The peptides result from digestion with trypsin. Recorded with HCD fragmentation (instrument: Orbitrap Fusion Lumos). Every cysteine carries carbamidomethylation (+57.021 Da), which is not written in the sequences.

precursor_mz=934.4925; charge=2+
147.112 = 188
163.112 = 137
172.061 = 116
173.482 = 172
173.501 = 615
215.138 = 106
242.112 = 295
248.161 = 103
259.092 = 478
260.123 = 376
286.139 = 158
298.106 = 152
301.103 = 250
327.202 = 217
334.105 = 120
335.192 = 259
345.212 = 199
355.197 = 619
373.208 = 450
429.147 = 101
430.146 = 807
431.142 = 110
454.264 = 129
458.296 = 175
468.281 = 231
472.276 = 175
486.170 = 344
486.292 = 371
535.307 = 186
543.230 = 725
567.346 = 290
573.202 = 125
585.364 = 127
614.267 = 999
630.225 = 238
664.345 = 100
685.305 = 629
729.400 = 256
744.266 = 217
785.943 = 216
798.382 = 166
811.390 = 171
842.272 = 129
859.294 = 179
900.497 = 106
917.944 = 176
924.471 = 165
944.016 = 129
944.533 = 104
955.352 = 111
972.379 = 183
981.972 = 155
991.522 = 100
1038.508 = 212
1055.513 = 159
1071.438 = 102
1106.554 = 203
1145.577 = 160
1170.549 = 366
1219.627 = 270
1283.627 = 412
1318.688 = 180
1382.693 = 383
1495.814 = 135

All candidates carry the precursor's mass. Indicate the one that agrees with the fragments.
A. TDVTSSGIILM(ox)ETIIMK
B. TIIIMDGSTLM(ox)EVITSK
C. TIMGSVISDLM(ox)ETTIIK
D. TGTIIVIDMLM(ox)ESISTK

D: TGTIIVIDMLM(ox)ESISTK.

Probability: 99%
Marked peaks: y_1+ = 147.11, b_3-H2O+ = 242.11, y_2+ = 248.16, b_3+ = 260.12, y_3+ = 335.19, a_4+ = 345.21, b_4-H2O+ = 355.20, b_4+ = 373.21, a_5+ = 458.30, b_5-H2O+ = 468.28, b_5+ = 486.29, y_5+ = 535.31, b_6-H2O+ = 567.35, b_6+ = 585.36, y_6+ = 664.35, y_7+ = 811.39, y_8+ = 924.47, y_9+ = 1055.51, y_10+ = 1170.55, y_11-CH4SO+ = 1219.63, y_11+ = 1283.63, y_12-CH4SO+ = 1318.69, y_12+ = 1382.69